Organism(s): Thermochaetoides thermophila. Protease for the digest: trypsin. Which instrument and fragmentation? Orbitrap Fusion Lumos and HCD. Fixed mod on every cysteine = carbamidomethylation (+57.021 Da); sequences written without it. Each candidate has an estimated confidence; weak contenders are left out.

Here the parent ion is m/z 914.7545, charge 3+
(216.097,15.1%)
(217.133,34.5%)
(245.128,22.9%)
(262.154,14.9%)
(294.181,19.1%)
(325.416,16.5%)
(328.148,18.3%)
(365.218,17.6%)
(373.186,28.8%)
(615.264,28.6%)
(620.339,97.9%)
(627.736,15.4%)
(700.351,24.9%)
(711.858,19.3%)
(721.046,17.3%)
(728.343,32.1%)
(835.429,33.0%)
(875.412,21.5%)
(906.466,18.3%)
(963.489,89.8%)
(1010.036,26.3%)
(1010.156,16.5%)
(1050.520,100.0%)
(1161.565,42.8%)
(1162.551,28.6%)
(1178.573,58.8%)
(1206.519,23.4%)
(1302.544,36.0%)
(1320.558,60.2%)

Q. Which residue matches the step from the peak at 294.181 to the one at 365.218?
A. The interval measures 71.037 and matches alanine (A), residue mass 71.037.

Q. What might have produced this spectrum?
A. TPETEGIFTDDNPFQSGANTPASAFK
Confidence: confident, 99%

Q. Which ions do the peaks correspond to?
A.
mz,ion
216.10,internal-QS
217.13,internal-PF-CO
245.13,internal-PF
294.18,y2
328.15,b3
365.22,y3
373.19,internal-PFQ
615.26,b6
620.34,y6
700.35,a7
711.86,y14 2+
728.34,b7
835.43,y8
875.41,b8
906.47,y9
963.49,y10
1050.52,y11
1178.57,y12
1206.52,b11
1302.54,b12-H2O
1320.56,b12

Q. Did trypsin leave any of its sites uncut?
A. Count: 0.